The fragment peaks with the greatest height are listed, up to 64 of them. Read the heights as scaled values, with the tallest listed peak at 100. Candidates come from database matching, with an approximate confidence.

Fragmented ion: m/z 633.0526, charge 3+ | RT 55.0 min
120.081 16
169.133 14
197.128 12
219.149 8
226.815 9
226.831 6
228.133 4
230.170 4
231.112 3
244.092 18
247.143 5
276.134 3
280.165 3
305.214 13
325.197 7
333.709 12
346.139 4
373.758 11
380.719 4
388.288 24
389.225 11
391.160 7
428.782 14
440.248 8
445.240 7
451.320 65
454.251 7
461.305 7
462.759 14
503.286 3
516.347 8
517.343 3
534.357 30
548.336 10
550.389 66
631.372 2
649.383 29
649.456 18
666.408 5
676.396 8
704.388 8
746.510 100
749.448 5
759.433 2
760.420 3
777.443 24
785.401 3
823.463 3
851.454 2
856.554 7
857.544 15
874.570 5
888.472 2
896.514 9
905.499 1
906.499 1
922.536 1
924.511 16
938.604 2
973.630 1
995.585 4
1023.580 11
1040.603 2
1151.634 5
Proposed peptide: TK[+304.2071]DQFVQPVVK[+304.2071]
How sure: 99%
Formula: C75[13C]14H147N17[15N]4O23 | Theoretical neutral mass: 1896.1330 Da | Mass error: +1.6 ppm | Backbone bonds with an ion: 9 of 10 | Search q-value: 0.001 | Neutral mass: 1896.136 Da | Residues whose order the peaks leave open: T1-K2
What each peak is:
120.081: imm. F
169.133: internal PV-CO
197.128: internal PV
219.149: internal FV-CO
228.133: internal VQ
244.092: internal DQ
247.143: internal FV
276.134: internal QF
305.214: cleaved tag
325.197: b3++
373.758: y4++
389.225: b4++
391.160: internal DQF
451.320: y1+
462.759: b5++
503.286: b6-H2O++
516.347: b2-H2O+
534.357: b2+
548.336: internal K[+304.2071]D
550.389: y2+
631.372: b3-H2O+
649.383: b3+
649.456: y3+
676.396: internal K[+304.2071]DQ
746.510: y4+
749.448: a4+
759.433: b4-H2O+
760.420: b4-NH3+
777.443: b4+
823.463: internal K[+304.2071]DQF
857.544: y5-NH3+
874.570: y5+
896.514: a5+
906.499: b5-H2O+
924.511: b5+
973.630: y6+
995.585: a6+
1023.580: b6+
1151.634: b7+

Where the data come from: Cleavage enzyme: trypsin. Note that the instrument was Orbitrap Fusion Lumos.